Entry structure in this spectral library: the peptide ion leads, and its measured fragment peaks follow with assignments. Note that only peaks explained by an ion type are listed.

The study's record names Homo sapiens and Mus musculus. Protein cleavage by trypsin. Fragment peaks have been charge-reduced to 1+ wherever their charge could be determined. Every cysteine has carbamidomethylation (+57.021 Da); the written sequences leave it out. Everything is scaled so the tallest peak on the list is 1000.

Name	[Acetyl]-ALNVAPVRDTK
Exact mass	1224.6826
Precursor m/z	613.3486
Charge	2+
Peak m/z | Abundance | assignment
:-: | :-: | :-:
129.101 | 220 | y1-H2O
130.085 | 45 | y1-NH3
147.112 | 132 | y1
214.117 | 48 | int. NV
227.137 | 183 | b2
228.132 | 277 | int. LN
248.158 | 189 | y2
341.181 | 396 | b3
412.254 | 53 | a4
440.246 | 219 | b4
604.829 | 80 | prec-NH3++
715.404 | 594 | y6
786.439 | 711 | y7
885.509 | 192 | y8
978.528 | 195 | b9
999.550 | 246 | y9
1112.634 | 159 | y10
1225.679 | 1000 | prec
Certainty: firm, 99%

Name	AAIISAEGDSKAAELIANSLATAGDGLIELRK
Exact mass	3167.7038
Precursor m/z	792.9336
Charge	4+
Peak m/z | Abundance | assignment
:-: | :-: | :-:
102.055 | 62 | imm(E)
115.086 | 84 | a2
129.102 | 63 | y1-H2O
143.080 | 88 | b2
199.180 | 127 | int. II-CO
200.138 | 48 | y3-NH3++
201.123 | 68 | int. IS
227.174 | 57 | int. II
256.164 | 513 | b3
369.248 | 97 | b4
416.295 | 56 | y3
545.340 | 69 | y4
678.891 | 55 | y13++
714.358 | 64 | b15++
722.404 | 63 | y14++
806.436 | 45 | b17++
828.519 | 62 | y7
838.456 | 84 | y25+++
881.457 | 71 | y26+++
934.163 | 330 | y28+++
992.551 | 50 | y19++
1000.570 | 192 | y9
1063.583 | 80 | y21++
1071.620 | 91 | y10
1172.644 | 196 | y11
1185.593 | 49 | b13
1243.697 | 99 | y12
1314.646 | 153 | b14
1557.838 | 292 | y15
1628.884 | 636 | y16
1741.975 | 247 | y17
2642.383 | 164 | y26
2713.421 | 479 | y27
2782.494 | 150 | y28-H2O
2783.425 | 128 | y28-NH3
2895.503 | 152 | y29-H2O
2913.527 | 1000 | y29
Certainty: firm, 99%